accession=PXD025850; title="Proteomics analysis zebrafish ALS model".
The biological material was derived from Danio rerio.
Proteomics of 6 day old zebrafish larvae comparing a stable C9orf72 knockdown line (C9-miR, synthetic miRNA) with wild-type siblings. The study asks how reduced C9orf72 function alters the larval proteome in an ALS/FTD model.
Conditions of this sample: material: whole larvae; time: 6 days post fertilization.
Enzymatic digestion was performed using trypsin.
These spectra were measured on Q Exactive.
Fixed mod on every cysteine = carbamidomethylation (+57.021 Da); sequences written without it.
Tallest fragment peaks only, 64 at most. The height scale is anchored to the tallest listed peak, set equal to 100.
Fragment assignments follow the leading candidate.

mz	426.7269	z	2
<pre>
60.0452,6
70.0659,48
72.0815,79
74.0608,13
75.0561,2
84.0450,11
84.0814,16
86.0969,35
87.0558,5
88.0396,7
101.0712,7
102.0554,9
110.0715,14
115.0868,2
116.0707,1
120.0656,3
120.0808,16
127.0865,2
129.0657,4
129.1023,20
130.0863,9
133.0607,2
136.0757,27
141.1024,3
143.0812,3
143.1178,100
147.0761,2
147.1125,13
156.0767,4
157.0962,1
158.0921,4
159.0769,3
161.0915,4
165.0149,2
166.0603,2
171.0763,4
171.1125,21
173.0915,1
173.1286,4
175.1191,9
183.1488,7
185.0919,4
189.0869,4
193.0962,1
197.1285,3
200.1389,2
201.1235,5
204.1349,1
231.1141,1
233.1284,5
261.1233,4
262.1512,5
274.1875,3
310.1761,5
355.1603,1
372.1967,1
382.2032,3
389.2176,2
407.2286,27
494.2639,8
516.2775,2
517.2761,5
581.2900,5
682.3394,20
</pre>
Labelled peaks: y1 (147.1125); y2 (310.1761); y3 (407.2286); y4 (494.2639); y5 (581.2900); y6 (682.3394); b2 (171.1125); y1-18 (129.1023); y1-17 (130.0863); y3-18 (389.2176); y7-18^2+ (382.2032); a2 (143.1178); SP-28 internal (157.0962); TS-28 internal (161.0915); TS-18 internal (171.0763); VT-28 internal (173.1286); SP internal (185.0919); TS internal (189.0869); VT internal (201.1235); PY-28 internal (233.1284); PY internal (261.1233); immonium S (60.0452); immonium P (70.0659); immonium V (72.0815); immonium T (74.0608); immonium K-17 (84.0814); immonium Y (136.0757)
Potential peptides: {"AVTSSPYK": 0.99}
Calculated monoisotopic mass: 851.4389 Da
Error: +0.4 ppm
Bonds covered: 6 of 7
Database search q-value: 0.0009
Protein's organism: Danio rerio
Order taken from the database: A1-V2